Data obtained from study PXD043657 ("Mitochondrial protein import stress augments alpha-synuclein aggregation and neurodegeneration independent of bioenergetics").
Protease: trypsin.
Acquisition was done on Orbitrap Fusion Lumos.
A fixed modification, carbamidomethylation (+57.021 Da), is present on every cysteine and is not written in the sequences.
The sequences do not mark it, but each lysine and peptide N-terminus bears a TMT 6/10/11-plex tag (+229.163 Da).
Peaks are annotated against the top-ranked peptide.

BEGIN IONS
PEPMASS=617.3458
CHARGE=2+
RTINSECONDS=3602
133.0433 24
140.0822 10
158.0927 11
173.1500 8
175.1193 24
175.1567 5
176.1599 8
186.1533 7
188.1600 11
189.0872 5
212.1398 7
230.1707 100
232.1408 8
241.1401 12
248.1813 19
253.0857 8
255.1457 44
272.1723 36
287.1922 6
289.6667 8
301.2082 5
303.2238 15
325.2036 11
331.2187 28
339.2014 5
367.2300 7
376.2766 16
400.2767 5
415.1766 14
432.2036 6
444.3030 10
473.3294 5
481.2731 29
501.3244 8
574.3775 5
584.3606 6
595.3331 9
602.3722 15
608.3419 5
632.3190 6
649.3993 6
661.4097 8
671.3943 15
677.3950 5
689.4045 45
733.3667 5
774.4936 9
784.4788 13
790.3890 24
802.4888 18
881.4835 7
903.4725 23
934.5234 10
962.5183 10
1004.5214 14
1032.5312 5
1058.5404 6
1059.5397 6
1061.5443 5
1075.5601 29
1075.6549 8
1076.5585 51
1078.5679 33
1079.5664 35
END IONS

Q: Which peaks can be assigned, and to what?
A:
| m/z | ion |
|---|---|
| 133.04 | imm. C(cam) |
| 158.09 | y1-NH3 |
| 175.12 | y1 |
| 230.17 | whole tag |
| 255.15 | y2-NH3 |
| 272.17 | y2 |
| 303.22 | a1 |
| 331.22 | b1 |
| 415.18 | y3-NH3 |
| 432.20 | y3 |
| 444.30 | b2 |
| 473.33 | a3 |
| 501.32 | b3 |
| 574.38 | a4 |
| 584.36 | b4-H2O |
| 602.37 | b4 |
| 608.34 | p-H2O²⁺ |
| 632.32 | y5 |
| 661.41 | a5 |
| 671.39 | b5-H2O |
| 689.40 | b5 |
| 733.37 | y6 |
| 774.49 | a6 |
| 784.48 | b6-H2O |
| 790.39 | y7 |
| 802.49 | b6 |
| 903.47 | y8 |
| 934.52 | a7 |
| 962.52 | b7 |

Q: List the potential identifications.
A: TLGTSLCPR (near certain)

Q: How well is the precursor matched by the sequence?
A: From the calculated m/z, 617.3448, an error of +1.7 ppm follows.

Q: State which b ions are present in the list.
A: b1, b2, b3, b4, b5, b6 and b7.

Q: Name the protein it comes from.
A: WD repeat-containing protein 20 (Wdr20, Q9D5R2), residues 506 to 514 (shared; other genes: 1).

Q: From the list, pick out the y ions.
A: y1, y2, y3, y5, y6, y7 and y8.